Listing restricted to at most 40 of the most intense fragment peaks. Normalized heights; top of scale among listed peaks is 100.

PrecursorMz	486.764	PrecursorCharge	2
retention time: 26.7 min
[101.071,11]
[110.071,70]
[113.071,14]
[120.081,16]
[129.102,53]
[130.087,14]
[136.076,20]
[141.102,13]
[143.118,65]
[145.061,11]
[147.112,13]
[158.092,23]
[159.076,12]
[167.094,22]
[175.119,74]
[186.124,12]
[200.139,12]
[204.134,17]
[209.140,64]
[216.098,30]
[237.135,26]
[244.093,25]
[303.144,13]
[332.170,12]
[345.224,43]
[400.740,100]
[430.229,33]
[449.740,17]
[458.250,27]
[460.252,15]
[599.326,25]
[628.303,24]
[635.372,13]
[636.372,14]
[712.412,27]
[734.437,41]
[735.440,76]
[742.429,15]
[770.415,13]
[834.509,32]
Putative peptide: D[+57.0215]AIRDGLR [weak]; alternatively [+57.0215]-DAIRDGLR [very weak]
These differ only in where the modification sits.
Measured neutral mass: 971.513 Da
Peak identities (first sequence):
- a1, 145.061
- y1-17, 158.092
- y1, 175.119
- a2, 216.098
- b2, 244.093
- y3, 345.224
- y7^2, 400.740
- y4, 460.252
- y5-17, 599.326
- b5, 628.303
- y6-17, 712.412

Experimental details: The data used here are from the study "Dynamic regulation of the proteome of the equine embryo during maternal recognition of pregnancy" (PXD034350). Taxonomy: Equus caballus. The proteins had been digested by trypsin. Recorded with HCD fragmentation (instrument: Q Exactive HF).